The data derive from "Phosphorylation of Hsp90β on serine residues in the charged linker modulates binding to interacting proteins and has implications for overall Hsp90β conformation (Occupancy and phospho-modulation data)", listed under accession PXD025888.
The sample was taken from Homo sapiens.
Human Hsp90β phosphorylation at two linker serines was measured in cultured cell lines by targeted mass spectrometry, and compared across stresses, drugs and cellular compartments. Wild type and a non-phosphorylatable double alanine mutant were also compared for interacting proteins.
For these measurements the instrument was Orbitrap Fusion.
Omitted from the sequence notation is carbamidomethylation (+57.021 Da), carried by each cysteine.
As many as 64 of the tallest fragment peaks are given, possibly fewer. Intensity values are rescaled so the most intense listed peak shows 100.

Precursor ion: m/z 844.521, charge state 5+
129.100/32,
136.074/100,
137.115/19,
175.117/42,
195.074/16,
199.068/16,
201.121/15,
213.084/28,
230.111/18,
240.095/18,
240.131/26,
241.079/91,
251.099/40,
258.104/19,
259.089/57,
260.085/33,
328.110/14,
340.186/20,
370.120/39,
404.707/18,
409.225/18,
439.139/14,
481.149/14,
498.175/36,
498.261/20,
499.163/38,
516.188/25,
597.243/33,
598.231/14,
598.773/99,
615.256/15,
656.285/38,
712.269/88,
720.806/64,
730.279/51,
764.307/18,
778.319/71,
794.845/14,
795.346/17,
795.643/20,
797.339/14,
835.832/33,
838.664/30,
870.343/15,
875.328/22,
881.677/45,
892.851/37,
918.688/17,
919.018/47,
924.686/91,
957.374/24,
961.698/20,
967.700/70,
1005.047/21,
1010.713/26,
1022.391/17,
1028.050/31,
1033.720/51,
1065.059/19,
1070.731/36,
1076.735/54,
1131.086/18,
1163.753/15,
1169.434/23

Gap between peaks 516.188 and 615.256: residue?
The spacing comes out at 99.068. That corresponds to valine (V), residue mass 99.068.

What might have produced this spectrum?
QEEEVDYES[Phospho]EEEEEREGEENDDEDMQEERNPHR (secure, 99%)

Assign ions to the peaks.
136.074	Imm-Y
598.773	y9^2+
241.079	b2-NH3
924.686	y22^3+
712.269	b6-H2O
778.319	y12^2+
967.700	y23^3+
720.806	y11^2+
259.089	int EE
730.279	b6
881.677	y21^3+
175.117	y1
370.120	b3-NH3
656.285	y10^2+
499.163	b4-NH3
892.851	y14^2+
498.175	b4-H2O
835.832	y13^2+
597.243	b5-H2O
838.664	y20^3+
1010.713	y24^3+
516.188	b4
957.374	y15^2+
875.328	b7-H2O
340.186	y5^2+
795.643	y19^3+
258.104	b2
409.225	y3
240.095	b2-H2O
230.111	a2
404.707	y6^2+
1022.391	b8
1163.753	y27^3+
615.256	b5
598.231	b5-NH3

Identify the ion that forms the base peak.
Peak at m/z 136.074, assigned Imm-Y: the immonium ion of tyrosine.

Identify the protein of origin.
DNA-directed RNA polymerase I subunit RPA1 (POLR1A, O95602), residues 1421 to 1453.